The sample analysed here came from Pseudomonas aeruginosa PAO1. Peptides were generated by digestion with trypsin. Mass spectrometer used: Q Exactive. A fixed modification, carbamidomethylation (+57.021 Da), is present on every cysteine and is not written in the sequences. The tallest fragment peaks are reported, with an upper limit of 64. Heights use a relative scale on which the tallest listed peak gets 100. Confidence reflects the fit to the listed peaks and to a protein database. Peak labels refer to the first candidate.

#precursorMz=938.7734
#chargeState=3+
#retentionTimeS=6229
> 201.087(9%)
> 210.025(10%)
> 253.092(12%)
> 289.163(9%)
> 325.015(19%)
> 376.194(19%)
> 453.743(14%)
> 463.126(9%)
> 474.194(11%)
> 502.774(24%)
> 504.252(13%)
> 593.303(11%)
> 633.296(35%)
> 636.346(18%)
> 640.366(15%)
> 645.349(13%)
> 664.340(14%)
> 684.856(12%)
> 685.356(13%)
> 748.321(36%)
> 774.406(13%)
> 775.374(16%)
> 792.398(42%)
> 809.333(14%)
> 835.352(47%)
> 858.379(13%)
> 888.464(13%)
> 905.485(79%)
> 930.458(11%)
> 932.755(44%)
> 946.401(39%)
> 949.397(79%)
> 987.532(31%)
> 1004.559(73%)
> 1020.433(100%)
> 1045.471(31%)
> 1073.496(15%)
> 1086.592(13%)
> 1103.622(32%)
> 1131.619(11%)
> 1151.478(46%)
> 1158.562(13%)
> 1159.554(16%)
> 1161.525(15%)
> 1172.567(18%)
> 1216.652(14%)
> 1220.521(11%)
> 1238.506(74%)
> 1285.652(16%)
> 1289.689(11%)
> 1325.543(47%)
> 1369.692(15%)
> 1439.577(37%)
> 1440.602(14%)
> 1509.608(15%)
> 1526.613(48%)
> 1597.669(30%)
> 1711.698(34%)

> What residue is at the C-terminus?
R, arginine.

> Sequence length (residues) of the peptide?
Peptide length = 26 residues.

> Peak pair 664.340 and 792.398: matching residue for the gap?
The peaks are 128.058 apart, matching glutamine (Q) with residue mass 128.059.

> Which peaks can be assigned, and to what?
y2 289.163 | y3 376.194 | y4 504.252 | y5 633.296 | y6 748.321 | y7 835.352 | y8 949.397 | y9 1020.433 | y10 1151.478 | y11 1238.506 | y12 1325.543 | y13 1439.577 | y14 1526.613 | y16 1711.698 | b5 593.303 | b6 664.340 | b7 792.398 | b8 905.485 | b9 1004.559 | b9^2+ 502.774 | b10 1103.622 | b7-NH3 775.374 | b8-NH3 888.464 | b9-NH3 987.532 | b10-NH3 1086.592 | b12-NH3^2+ 636.346 | int HD 253.092

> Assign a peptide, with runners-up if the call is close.
QLHDVAQLVVNASNSSMANSDEQSNR
Conf.: 99%

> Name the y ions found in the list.
y2, y3, y4, y5, y6, y7, y8, y9, y10, y11, y12, y13, y14 and y16.

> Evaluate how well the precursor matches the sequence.
The error is -0.5 ppm, given a calculated m/z of 938.7739.

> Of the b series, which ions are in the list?
b5, b6, b7, b8, b9 and b10.

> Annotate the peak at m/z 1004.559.
Peak at m/z 1004.559, assigned b9: the first 9 residues (QLHDVAQLV), charge 1+.